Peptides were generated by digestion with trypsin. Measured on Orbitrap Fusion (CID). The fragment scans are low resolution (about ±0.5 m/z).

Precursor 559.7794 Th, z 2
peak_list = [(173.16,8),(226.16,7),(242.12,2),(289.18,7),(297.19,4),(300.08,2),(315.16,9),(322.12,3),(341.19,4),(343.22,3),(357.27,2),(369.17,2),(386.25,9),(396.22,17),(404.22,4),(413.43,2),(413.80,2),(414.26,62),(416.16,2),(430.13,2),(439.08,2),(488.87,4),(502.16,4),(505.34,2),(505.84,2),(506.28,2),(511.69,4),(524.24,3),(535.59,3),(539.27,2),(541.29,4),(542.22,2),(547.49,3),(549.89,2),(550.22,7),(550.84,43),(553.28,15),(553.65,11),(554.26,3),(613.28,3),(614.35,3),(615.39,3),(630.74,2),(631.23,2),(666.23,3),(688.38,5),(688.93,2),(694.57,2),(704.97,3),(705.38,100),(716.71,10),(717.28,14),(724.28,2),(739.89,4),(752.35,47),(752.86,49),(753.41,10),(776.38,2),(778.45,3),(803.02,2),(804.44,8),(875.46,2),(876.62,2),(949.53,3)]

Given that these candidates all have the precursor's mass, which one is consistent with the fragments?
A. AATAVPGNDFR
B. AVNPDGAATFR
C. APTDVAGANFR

Chosen: A (AATAVPGNDFR).

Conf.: 99%
Ion assignments:
- b(3)-H2O, 226.16
- b(4)-H2O, 297.19
- b(4), 315.16
- y(2), 322.12
- a(5), 386.25
- b(5)-H2O, 396.22
- b(5), 414.26
- y(10)²⁺, 524.24
- b(7)-H2O, 550.22
- p-H2O²⁺, 550.84
- y(6)-NH3, 688.38
- y(6), 705.38
- y(7), 804.44
- y(8), 875.46